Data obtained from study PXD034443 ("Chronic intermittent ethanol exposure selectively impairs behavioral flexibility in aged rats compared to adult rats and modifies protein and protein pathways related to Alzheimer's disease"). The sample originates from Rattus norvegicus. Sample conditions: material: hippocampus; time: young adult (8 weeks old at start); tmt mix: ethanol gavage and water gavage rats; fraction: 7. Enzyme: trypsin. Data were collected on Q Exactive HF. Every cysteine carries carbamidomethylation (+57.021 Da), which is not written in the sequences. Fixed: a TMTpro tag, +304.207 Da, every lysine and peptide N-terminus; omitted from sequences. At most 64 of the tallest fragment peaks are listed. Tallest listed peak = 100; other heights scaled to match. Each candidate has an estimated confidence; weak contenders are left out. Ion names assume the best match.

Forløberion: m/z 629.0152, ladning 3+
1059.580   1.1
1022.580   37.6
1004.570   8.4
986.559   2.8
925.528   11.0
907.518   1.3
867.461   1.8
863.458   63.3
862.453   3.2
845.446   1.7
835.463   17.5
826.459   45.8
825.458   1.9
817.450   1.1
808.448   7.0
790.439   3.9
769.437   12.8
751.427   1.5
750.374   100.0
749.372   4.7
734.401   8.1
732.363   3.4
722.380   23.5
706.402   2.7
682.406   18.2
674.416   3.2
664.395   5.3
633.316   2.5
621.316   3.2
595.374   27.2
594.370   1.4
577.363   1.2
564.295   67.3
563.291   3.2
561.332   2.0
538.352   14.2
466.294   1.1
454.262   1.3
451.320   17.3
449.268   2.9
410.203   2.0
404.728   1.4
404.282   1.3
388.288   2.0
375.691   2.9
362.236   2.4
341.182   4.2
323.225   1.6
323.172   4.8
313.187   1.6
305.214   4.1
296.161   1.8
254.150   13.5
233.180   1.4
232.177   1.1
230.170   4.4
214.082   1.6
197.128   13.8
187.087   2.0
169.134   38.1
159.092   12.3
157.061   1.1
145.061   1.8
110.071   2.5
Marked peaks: y1+ = 451.320, y2+ = 538.352, y3+ = 595.374, y4+ = 682.406, y5+ = 769.437, y6+ = 826.459, y7+ = 925.528, y8+ = 1022.580, b1+ = 362.236, b2+ = 449.268, b3+ = 564.295, b4+ = 750.374, b5+ = 863.458, b7+ = 1059.580, y3-H2O+ = 577.363, y4-H2O+ = 664.395, y5-H2O+ = 751.427, y6-H2O+ = 808.448, y6-H2O++ = 404.728, y7-H2O+ = 907.518, y7-H2O++ = 454.262, y8-H2O+ = 1004.570, b4-H2O+ = 732.363, b5-H2O+ = 845.446, a4+ = 722.380, a5+ = 835.463, int. GS = 145.061, int. PV-CO = 169.134, int. PV = 197.128, int. PVG = 254.150, int. PVGS = 341.182, W immonium = 159.092, intact tag = 305.214
Putative IDs:
1. GSDWIPVGSSGSK	99%
Modified residues: only the fixed ones
Monoisotopic mass: 1884.0238 Da
Precursor error: -0.0 ppm
Share of listed intensity explained: 88%
Bonds covered: 12 of 12
Organism: Rattus norvegicus